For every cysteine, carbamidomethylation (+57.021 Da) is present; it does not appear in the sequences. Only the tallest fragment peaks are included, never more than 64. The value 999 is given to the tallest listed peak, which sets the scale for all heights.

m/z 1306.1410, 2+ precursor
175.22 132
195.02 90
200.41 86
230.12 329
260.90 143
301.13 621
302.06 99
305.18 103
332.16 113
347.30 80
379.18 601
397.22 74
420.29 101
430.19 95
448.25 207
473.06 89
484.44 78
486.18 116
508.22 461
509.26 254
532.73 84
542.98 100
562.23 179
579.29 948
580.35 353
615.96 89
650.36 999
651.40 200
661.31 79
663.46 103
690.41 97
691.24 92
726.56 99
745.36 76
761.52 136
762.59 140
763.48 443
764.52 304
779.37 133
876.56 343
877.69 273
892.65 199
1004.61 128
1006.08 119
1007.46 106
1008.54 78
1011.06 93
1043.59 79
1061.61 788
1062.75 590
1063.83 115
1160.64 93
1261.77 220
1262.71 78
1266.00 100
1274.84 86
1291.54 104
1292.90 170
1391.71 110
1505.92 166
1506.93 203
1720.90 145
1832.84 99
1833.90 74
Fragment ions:
- y1, 175.22
- y3, 379.18
- y4, 508.22
- y6, 650.36
- y7, 763.48
- y8, 876.56
- y9, 1004.61
- y10, 1061.61
- y11, 1160.64
- y12, 1261.77
- y14, 1505.92
- y17, 1832.84
- b2, 230.12
- b3, 301.13
- b4, 448.25
- b7, 779.37
- b8, 892.65
- b9, 1007.46
- y2-NH3, 305.18
- y7-H2O, 745.36
- y10-H2O, 1043.59
- b4-H2O, 430.19
- b5-NH3, 562.23
- b6-H2O, 690.41
- a4, 420.29
- y5 or b5, 579.29
- y6 isotope, 651.40
- b9 isotope, 1008.54
- y10 isotope, 1062.75
- y12 isotope, 1262.71
- y17 isotope, 1833.90
Interpretation: TQAFMEALDVDETVGQLLAAEGFR
Reliability: 99%
Other candidates: none close
Modified residues: none | Share of listed intensity explained: 67% | Bonds covered: 17 of 23 | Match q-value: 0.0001 | Protein match: Transcription termination/antitermination protein NusA (nusA, A0A2N9AQV6) | Organism: Methylorubrum extorquens | Measured neutral mass: 2610.267 Da | Order taken from the database: T1-Q2, M5-A7, D11-E12, G22-F23

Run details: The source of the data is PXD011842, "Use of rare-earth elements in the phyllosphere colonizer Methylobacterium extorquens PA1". Organism: Methylorubrum extorquens PA1. Recorded for this sample: strain: PA1; material: bacterial cells. Digest: trypsin. Instrument: Orbitrap Fusion (fragmentation by HCD). Fragment masses are of low resolution, good to about 0.5 m/z.